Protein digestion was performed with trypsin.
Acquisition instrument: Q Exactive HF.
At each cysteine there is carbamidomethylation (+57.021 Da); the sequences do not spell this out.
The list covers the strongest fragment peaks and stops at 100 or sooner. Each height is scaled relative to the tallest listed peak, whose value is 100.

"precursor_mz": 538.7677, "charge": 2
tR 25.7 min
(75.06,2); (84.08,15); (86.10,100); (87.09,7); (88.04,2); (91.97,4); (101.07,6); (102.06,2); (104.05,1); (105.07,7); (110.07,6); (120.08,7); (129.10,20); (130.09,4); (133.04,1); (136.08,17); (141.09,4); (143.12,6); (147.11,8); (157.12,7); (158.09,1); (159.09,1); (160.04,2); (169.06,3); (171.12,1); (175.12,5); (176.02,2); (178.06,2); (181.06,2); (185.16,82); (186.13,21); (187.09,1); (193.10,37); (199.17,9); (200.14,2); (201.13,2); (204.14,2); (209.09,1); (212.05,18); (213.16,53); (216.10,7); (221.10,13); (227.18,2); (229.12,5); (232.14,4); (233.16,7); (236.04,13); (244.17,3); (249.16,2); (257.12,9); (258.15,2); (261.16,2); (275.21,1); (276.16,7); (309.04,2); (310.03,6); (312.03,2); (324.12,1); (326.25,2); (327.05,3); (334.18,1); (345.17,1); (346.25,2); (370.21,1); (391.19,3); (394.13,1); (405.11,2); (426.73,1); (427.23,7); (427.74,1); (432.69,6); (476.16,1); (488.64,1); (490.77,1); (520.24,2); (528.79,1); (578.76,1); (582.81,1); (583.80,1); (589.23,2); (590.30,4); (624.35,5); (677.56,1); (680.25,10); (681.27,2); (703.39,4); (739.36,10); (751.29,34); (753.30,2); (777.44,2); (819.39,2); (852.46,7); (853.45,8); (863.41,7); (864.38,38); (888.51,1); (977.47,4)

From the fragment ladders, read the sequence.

Precursor neutral mass is 1075.521 Da (m/z 538.7677, charge state 2+).

y series, reading in from the C-terminus, initial value water plus a proton (19.018):
y1 147.11: +128.09 = K
y2 276.16: +129.05 = E
y3 391.19: +115.03 = D
y4 520.24: +129.05 = E
y5 680.25: +160.01 = C(+57.02)
y6 751.29: +71.04 = A
y7 864.38: +113.09 = L/I
y8 977.47: +113.09 = L/I
Taking the last y ion from MH+ leaves 99.06 = V

b-ion series, N-terminus onward, starting at 1.007 (a proton):
b2 213.16: +212.15 = tentatively L/I + V, order unknown
b3 326.25: +113.09 = L/I

Calculated mass 1075.522 Da; matched peptide VLIACEDEK. Note that the steps do not separate L from I.

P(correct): 99%
Fragment assignments:
* 86.10 = immonium L/I
* 185.16 = a(2)
* 213.16 = b(2)
* 864.38 = y(7)
* 751.29 = y(6)
* 680.25 = y(5)
* 147.11 = y(1)
* 276.16 = y(2)
* 432.69 = y(7)^2
* 130.09 = y(1)-NH3
* 977.47 = y(8)
* 391.19 = y(3)
* 326.25 = b(3)
* 520.24 = y(4)
* 88.04 = immonium D
* 102.06 = immonium E
* 227.18 = internal LI
* 405.11 = internal CED
* 258.15 = y(2)-H2O
* 133.04 = immonium C(cam)
* 345.17 = internal IAC